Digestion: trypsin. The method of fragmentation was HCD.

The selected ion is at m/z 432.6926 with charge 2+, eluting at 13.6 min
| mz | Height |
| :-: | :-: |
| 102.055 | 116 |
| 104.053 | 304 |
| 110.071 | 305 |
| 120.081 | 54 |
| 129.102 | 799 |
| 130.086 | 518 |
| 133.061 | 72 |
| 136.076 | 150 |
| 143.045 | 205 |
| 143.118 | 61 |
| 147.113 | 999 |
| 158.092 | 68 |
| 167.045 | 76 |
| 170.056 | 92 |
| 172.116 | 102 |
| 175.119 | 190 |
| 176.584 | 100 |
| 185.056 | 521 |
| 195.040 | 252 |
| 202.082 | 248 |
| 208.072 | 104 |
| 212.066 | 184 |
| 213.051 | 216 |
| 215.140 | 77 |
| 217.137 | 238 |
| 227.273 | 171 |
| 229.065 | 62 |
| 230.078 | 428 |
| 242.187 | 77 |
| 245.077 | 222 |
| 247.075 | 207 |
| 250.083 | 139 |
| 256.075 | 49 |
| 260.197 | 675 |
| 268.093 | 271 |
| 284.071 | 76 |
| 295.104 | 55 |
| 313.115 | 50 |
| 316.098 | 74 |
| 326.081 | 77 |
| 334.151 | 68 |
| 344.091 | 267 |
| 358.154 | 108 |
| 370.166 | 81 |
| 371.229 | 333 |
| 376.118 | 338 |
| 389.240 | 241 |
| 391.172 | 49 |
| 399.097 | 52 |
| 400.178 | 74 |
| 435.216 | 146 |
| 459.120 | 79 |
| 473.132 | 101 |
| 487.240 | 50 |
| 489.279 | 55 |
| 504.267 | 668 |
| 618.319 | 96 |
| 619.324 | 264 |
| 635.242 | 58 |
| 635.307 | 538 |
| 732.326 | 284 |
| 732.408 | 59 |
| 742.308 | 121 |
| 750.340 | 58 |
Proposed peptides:
1. DNMDELK (99%)
Formula: C34H57N9O15S; Error: +1.3 ppm; Cleavages seen: 5 of 6; Observed mass: 863.371 Da; Stretches of unproven order: D1-N2
Annotation:
m/z 147.113: y1
m/z 260.197: y2
m/z 389.240: y3
m/z 504.267: y4
m/z 635.307: y5
m/z 230.078: b2
m/z 129.102: y1-H2O
m/z 130.086: y1-NH3
m/z 242.187: y2-H2O
m/z 371.229: y3-H2O
m/z 487.240: y4-NH3
m/z 732.326: y6-NH3
m/z 212.066: b2-H2O
m/z 213.051: b2-NH3
m/z 344.091: b3-NH3
m/z 459.120: b4-NH3
m/z 202.082: a2
m/z 245.077: internal-DE
m/z 247.075: internal-MD
m/z 376.118: internal-MDE
m/z 102.055: imm(E)
m/z 104.053: imm(M)